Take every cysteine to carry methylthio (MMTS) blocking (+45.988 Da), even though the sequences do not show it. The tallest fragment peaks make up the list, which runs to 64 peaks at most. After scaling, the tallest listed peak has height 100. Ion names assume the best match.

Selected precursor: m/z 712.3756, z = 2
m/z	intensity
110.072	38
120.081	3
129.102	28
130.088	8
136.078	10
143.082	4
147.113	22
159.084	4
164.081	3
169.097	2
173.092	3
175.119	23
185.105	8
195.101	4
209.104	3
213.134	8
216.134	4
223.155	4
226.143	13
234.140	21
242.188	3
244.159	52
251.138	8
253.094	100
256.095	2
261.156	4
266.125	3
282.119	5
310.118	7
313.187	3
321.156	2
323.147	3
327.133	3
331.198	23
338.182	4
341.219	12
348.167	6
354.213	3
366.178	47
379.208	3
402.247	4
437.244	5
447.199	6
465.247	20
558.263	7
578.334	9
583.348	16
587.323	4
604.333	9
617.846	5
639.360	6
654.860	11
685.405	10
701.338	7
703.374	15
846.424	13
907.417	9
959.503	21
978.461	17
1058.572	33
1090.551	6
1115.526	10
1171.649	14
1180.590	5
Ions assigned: 110.072: immonium H; 129.102: y1-H2O; 130.088: y1-NH3; 147.113: y1; 242.188: LK internal; 253.094: b2; 338.182: a3; 348.167: b3-H2O; 366.178: b3; 465.247: b4; 578.334: b5; 654.860: y11^2; 703.374: parent-H2O^2; 846.424: y7; 959.503: y8; 1058.572: y9; 1171.649: y10; 1180.590: b10
Interpretation: DHIVLKEDETPK
Confidence: high, 99%
Modifications: none
Elemental formula: C62H102N16O22
Monoisotopic mass: 1422.7355 Da
Matched intensity: 52%
Precursor neutral mass: 1422.737 Da

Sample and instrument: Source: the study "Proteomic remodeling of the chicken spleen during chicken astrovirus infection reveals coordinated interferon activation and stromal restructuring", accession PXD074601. The sample was taken from Gallus gallus. Experimental condition: strain: specific-pathogen-free White Leghorn; material: spleen; time: 4 days post-infection. Digested with trypsin. MS instrument: Q Exactive.